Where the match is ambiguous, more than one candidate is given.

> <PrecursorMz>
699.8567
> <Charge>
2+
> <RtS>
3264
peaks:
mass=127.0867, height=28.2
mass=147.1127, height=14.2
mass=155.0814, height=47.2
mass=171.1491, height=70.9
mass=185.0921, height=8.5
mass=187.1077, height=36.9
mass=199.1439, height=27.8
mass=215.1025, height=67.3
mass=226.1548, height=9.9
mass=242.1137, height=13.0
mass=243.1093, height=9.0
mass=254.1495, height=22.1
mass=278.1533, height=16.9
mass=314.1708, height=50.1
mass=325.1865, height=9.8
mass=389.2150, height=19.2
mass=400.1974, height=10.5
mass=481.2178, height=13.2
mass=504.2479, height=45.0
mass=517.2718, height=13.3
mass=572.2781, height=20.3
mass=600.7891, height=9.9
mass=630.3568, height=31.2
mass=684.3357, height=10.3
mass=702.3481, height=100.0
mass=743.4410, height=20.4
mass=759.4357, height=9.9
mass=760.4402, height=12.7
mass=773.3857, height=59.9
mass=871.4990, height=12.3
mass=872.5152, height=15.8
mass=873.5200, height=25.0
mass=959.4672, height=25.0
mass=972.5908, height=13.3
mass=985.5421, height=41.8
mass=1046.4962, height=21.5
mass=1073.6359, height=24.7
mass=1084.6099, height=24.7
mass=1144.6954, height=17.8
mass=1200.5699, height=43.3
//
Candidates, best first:
1. VVGPSWAPTPEMK (very high)
Formula: C64H99N15O18S
Bonds covered: 9 of 12
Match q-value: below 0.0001
Protein's organism: Paracoccus denitrificans
Observed mass: 1397.699 Da
Ions assigned: 147.1127 -> y(1), 278.1533 -> y(2), 504.2479 -> y(4), 702.3481 -> y(6), 773.3857 -> y(7), 959.4672 -> y(8), 1046.4962 -> y(9), 572.2781 -> y(10)++, 1200.5699 -> y(11), 600.7891 -> y(11)++, 199.1439 -> b(2), 684.3357 -> y(6)-H2O, 171.1491 -> a(2), 127.0867 -> internal-GP-CO, 155.0814 -> internal-GP, 185.0921 -> internal-PS, 242.1137 -> internal-GPS, 254.1495 -> internal-VGP

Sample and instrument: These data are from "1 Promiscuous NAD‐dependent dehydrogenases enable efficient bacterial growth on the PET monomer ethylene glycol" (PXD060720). The sample was sourced from Paracoccus denitrificans SD1. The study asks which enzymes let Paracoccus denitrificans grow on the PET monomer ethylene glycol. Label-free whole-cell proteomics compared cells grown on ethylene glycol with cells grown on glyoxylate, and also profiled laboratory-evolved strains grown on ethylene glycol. Conditions of this sample: material: cells. The sample was digested using trypsin. The measurements used Orbitrap Exploris 480 as the mass spectrometer and HCD for fragmentation.